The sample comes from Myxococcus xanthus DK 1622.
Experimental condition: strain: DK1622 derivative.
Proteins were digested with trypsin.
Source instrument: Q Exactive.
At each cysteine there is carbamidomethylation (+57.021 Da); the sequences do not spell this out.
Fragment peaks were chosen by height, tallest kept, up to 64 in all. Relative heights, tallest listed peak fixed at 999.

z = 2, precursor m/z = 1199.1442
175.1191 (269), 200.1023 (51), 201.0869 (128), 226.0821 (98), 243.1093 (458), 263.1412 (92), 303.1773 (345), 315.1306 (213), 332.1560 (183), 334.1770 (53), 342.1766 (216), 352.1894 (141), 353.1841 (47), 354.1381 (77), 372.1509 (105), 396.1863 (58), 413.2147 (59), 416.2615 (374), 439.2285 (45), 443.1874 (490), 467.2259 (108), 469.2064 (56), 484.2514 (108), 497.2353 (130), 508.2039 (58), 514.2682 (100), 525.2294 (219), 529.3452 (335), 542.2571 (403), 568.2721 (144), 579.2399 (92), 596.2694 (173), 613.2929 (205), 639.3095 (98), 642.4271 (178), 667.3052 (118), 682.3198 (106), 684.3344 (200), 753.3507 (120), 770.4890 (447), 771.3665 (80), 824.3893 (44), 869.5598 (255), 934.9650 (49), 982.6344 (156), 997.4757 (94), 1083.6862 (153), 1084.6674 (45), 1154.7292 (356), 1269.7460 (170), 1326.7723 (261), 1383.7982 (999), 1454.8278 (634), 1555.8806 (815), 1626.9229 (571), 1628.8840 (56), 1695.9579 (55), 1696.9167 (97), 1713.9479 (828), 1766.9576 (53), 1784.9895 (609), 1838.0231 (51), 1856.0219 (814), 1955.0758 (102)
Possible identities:
1. AENQVAASATAGGDATLVQLLIQR: 0.99
Calculated mass: 2396.2660 Da
Backbone bonds with an ion: 22 of 23
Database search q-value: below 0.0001
From protein: Long-chain-fatty-acid--CoA ligase (MXAN_2959, Q1D855)
Measured neutral mass: 2396.274 Da
Residues whose order the peaks leave open: A1-E2
Peak labels:
175.1191  y1
303.1773  y2
416.2615  y3
529.3452  y4
642.4271  y5
770.4890  y6
869.5598  y7
982.6344  y8
1083.6862  y9
1154.7292  y10
1269.7460  y11
1326.7723  y12
1383.7982  y13
1454.8278  y14
1555.8806  y15
1626.9229  y16
1713.9479  y17
1784.9895  y18
1856.0219  y19
1955.0758  y20
201.0869  b2
315.1306  b3
443.1874  b4
542.2571  b5
613.2929  b6
684.3344  b7
771.3665  b8
1695.9579  y17-H2O
1696.9167  y17-NH3
1766.9576  y18-H2O
1838.0231  y19-H2O
525.2294  b5-NH3
596.2694  b6-NH3
667.3052  b7-NH3
753.3507  b8-H2O
824.3893  b9-H2O
243.1093  internal NQ
342.1766  internal NQV
354.1381  internal ENQ-H2O
372.1509  internal ENQ
413.2147  internal NQVA